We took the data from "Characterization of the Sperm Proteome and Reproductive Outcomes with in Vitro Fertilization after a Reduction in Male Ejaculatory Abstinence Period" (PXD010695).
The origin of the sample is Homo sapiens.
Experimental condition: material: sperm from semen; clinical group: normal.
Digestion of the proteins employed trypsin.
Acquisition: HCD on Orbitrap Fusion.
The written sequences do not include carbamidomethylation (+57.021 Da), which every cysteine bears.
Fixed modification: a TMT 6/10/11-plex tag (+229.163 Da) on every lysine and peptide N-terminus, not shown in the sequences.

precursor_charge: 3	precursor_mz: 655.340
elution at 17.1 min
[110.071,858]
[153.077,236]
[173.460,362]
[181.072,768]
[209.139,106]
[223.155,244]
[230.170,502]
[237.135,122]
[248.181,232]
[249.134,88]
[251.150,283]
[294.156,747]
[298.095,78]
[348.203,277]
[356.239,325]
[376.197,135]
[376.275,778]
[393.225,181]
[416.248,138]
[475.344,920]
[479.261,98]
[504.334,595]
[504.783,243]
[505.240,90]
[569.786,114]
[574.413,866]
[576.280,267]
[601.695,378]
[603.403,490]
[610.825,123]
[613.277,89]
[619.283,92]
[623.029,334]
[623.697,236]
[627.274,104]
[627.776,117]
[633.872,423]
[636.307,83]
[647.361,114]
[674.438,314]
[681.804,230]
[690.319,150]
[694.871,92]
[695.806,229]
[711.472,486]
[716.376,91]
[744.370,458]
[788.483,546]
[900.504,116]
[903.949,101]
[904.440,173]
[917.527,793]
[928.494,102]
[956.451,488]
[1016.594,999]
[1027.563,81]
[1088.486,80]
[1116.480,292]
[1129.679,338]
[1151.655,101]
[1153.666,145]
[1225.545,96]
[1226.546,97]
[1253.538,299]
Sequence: WCPAPDCHHVVK (confident)
Modifications: only the fixed ones
Molecular formula: C82[13C]8H136N22[15N]2O21S2
Explained intensity: 42%
Backbone bonds with an ion: 9 of 11
Protein's organism: Homo sapiens
Measured neutral mass: 1962.998 Da
Residues whose order the peaks leave open: P3-A4, P5-D6
Peak labels: 475.344 y2 | 574.413 y3 | 110.071 imm. H | 376.275 y1 | 230.170 whole tag | 956.451 b6 | 711.472 y4 | 744.370 b4 | 356.239 y4^2+ | 1253.538 b8 | 1116.480 b7 | 576.280 b2 | 504.783 y6^2+ | 695.806 b9^2+ | 416.248 b1 | 610.825 y8^2+ | 627.776 b8^2+ iso1 | 627.274 b8^2+ | 1226.546 a8 iso1 | 1225.545 a8 | 694.871 y10^2+ | 716.376 a4 | 1088.486 a7